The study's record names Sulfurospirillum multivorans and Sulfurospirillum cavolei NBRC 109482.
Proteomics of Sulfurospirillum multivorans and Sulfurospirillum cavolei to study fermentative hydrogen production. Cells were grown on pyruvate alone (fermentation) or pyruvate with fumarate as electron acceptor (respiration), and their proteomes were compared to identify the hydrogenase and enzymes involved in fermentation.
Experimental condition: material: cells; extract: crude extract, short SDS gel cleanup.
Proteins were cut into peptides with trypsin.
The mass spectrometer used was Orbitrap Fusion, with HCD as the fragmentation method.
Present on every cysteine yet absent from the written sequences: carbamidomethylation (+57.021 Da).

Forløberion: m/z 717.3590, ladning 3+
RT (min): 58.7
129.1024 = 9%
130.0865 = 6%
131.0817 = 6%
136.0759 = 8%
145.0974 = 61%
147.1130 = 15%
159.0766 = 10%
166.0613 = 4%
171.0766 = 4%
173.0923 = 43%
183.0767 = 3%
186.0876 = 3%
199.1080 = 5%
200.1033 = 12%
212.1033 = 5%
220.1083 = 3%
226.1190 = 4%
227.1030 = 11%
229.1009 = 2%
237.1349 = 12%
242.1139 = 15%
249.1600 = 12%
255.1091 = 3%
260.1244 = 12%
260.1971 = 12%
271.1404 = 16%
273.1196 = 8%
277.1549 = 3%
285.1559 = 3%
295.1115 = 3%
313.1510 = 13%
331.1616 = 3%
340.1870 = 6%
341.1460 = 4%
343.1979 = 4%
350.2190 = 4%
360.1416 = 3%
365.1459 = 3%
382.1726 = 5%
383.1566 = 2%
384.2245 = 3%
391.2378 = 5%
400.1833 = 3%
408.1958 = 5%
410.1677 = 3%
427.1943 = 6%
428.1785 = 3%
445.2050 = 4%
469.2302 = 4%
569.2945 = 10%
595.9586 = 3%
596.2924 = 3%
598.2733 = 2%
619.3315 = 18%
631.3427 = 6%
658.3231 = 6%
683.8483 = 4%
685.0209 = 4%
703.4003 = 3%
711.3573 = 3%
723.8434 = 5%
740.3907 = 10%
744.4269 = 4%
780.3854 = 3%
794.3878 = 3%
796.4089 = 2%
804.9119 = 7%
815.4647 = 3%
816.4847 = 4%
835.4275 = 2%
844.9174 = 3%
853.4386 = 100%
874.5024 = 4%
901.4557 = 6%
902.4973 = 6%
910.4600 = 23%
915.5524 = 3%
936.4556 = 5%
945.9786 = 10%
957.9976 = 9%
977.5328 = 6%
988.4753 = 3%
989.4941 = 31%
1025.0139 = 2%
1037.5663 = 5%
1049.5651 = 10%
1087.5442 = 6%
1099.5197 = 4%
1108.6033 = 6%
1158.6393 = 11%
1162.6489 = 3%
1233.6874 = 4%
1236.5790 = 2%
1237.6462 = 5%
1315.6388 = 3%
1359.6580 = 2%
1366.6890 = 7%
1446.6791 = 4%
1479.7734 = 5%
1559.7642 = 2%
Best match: TASANPELEEAYRVPMMLK [99%]
Error: +0.2 ppm
Explained intensity: 68%
Taxon: Sulfurospirillum multivorans
Neutral mass: 2149.055 Da
Order not fixed by the main ion series: R13-V14, P15-M16
Annotated peaks: 129.1024 (y1-H2O) | 130.0865 (y1-NH3) | 131.0817 (internal-AS-CO) | 136.0759 (Y immonium) | 145.0974 (a2) | 147.1130 (y1) | 159.0766 (internal-AS) | 173.0923 (b2) | 186.0876 (internal-AN) | 199.1080 (internal-PE-CO) | 212.1033 (internal-NP) | 227.1030 (internal-PE) | 229.1009 (internal-PM) | 242.1139 (b3-H2O) | 255.1091 (internal-SAN-H2O) | 260.1244 (b3) | 260.1971 (y2) | 273.1196 (internal-SAN) | 313.1510 (b4-H2O) | 331.1616 (b4) | 340.1870 (internal-PEL) | 341.1460 (internal-NPE) | 360.1416 (internal-PMM) | 391.2378 (y3) | 427.1943 (b5-H2O) | 428.1785 (b5-NH3) | 445.2050 (b5) | 469.2302 (internal-PELE) | 598.2733 (internal-PELEE) | 619.3315 (y5) | 683.8483 (y11++) | 711.3573 (precursor-H2O+++) | 740.3907 (y12++) | 804.9119 (y13++) | 844.9174 (y14-NH3++) | 853.4386 (y14++) | 874.5024 (y7) | 901.4557 (y15-H2O++) | 910.4600 (y15++) | 945.9786 (y16++) | 989.4941 (y17++) | 1025.0139 (y18++) | 1037.5663 (y8) | 1108.6033 (y9) | 1237.6462 (y10) | 1366.6890 (y11) | 1479.7734 (y12)
Likely interfering peptide: YLGGEVLTNVEIK (2+), giving 277.1549 (b2) | 703.4003 (y6) | 816.4847 (y7) | 915.5524 (y8) | 1158.6393 (y11)